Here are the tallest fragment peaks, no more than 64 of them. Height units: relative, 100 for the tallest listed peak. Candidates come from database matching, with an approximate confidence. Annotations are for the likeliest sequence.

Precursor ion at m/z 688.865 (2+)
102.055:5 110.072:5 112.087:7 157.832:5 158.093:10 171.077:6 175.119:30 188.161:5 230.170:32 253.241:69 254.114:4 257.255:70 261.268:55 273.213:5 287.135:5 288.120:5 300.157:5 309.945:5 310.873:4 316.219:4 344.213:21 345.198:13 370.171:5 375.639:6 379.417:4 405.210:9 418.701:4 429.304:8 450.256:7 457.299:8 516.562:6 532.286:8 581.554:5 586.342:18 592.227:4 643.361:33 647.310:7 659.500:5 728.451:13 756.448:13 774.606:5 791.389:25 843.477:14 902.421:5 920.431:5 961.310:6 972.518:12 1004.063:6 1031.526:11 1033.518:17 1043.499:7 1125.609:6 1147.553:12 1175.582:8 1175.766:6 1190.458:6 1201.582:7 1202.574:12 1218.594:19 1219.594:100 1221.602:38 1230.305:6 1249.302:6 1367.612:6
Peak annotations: y1 at 175.119, y3 at 405.210, y7 at 791.389, y8 at 920.431, y9 at 1033.518, b1 at 344.213, b2 at 457.299, b3 at 586.342, b4 at 643.361, b5 at 756.448, b6 at 843.477, b7 at 972.518, y1-NH3 at 158.093, y2-NH3 at 287.135, y8-H2O at 902.421, a1 at 316.219, a2 at 429.304, a5 at 728.451, int. IEG at 300.157, E immonium at 102.055, R-NH3 immonium at 112.087, tag ion at 230.170
Putative peptide: (+229.16)-NIEGISETER, 0.99
Chemical formula: C54[13C]4H98N15[15N]O22 | Calculated mass: 1375.7146 Da | Bond coverage: 8 of 9 | Protein match: Uncharacterized protein (MGAL_10B021508, A0A8B6D086) | Protein positions: 47-56 | Protein's organism: Mytilus galloprovincialis | Order taken from the database: T8-E9

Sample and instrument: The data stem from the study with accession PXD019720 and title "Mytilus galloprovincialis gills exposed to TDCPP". The biological material was derived from Mytilus galloprovincialis. Sample conditions: run type: fraction series; material: gills; mixed conditions: control, solvent control (acetone) and TDCPP 10 µg/L at 7 and 28 days; extract: high pH reversed-phase peptide fraction; fraction: fraction 1. Protein cleavage by trypsin. Acquisition was done on LTQ Orbitrap Elite.